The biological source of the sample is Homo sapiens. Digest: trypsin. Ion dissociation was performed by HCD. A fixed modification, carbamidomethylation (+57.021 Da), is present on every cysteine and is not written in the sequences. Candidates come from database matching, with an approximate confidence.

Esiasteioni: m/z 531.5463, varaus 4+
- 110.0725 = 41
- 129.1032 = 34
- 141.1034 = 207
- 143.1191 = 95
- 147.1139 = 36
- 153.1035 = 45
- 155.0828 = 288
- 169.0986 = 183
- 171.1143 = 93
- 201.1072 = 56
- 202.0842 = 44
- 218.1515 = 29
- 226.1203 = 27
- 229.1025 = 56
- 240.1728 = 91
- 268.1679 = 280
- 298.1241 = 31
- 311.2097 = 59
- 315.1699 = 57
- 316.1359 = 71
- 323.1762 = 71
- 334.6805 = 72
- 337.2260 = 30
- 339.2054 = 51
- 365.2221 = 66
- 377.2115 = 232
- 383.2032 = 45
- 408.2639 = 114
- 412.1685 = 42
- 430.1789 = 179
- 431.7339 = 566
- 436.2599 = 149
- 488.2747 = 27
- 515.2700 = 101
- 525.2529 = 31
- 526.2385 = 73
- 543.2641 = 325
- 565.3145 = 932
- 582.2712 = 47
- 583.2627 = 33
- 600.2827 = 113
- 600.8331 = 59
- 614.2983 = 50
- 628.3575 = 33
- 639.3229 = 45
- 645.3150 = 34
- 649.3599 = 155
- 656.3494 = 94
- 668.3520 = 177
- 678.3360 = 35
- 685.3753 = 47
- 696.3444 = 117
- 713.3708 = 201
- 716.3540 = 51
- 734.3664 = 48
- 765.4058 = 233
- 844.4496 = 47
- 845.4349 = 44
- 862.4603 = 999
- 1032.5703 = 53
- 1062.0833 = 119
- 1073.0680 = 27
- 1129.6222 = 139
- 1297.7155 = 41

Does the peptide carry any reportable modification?
No.

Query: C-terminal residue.
Lysine, symbol K.

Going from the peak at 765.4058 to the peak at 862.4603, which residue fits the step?
The observed gap, 97.0545, agrees with the residue mass of proline (P), 97.0528.

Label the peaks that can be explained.
147.1139 = y1+ +K, 218.1515 = y2+ +A, 668.3520 = y6+, 334.6805 = y6++, 765.4058 = y7+ +P, 383.2032 = y7++, 862.4603 = y8+ +P, 431.7339 = y8++, 488.2747 = y9++ +L, 1032.5703 = y10+ +G, 1129.6222 = y11+ +P, 565.3145 = y11++, 377.2115 = y11+++, 600.8331 = y12++ +A, 1297.7155 = y13+ +P, 649.3599 = y13++, 171.1143 = b2+ +VA, 268.1679 = b3+ +P, 600.2827 = b6+ +MSN, 713.3708 = b7+ +L, 129.1032 = y1-H2O+, 845.4349 = y8-NH3+, 153.1035 = b2-H2O+, 582.2712 = b6-H2O+, 583.2627 = b6-NH3+, 696.3444 = b7-NH3+, 143.1191 = a2+, 240.1728 = a3+, 685.3753 = a7+, 1062.0833 = p++, 141.1034 = internal AP-CO, 155.0828 = internal PG, 169.0986 = internal AP, 201.1072 = internal PM-CO, 202.0842 = internal SN, 226.1203 = internal APG, 229.1025 = internal PM, 298.1241 = internal PMS-H2O, 315.1699 = internal SNL, 316.1359 = internal PMS, 323.1762 = internal PAPG, 339.2054 = internal APGL, 365.2221 = internal PGLP, 430.1789 = internal PMSN, 436.2599 = internal PAPGL, 543.2641 = internal PMSNL, 645.3150 = internal PPHGQQ, 656.3494 = internal PMSNLL, 110.0725 = immonium H

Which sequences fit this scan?
VAPMSNLLPAPGLPPHGQQAK (very strong, 99%)

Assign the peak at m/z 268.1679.
The ion observed at m/z 268.1679 is b3+. It represents the first 3 residues (VAP), charge 1+.

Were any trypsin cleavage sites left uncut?
None were missed.

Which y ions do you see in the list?
y1, y2, y6, y7, y8, y9, y10, y11, y12 and y13.